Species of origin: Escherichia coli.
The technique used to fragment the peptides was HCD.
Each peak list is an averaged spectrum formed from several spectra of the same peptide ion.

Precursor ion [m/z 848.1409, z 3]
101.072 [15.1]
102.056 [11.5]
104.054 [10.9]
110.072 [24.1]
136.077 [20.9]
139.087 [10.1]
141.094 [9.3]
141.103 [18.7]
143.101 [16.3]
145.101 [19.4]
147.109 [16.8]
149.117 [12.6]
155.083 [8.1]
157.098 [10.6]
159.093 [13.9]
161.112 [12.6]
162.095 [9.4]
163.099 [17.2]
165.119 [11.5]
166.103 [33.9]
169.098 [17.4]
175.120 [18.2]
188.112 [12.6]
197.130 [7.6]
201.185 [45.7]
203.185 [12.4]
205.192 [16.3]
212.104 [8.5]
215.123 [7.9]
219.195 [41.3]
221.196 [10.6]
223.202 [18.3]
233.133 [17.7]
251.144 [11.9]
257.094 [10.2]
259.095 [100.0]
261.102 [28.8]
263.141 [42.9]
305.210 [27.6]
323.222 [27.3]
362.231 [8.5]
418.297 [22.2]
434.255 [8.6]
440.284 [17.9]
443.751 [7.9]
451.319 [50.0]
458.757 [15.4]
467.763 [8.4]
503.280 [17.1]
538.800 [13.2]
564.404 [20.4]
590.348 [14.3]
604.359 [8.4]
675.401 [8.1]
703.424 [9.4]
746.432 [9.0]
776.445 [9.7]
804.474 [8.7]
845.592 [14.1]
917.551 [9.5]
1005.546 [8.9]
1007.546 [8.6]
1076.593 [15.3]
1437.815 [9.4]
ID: (itraq8)-ITDAASAAALMTEM(ox)PAIIK(itraq8)
How sure: 55%
Other contenders: (itraq8)-ITDAASAAALM(ox)TEMPAIIK(itraq8) (35%)
Species: Escherichia coli
Ion assignments under the best match: y1 (451.32), cleaved tag (305.21), b1 (418.30), y2 (564.40), b9 (1076.59), imm(E) (102.06), imm(M) (104.05), b5 (776.45), b8 (1005.55)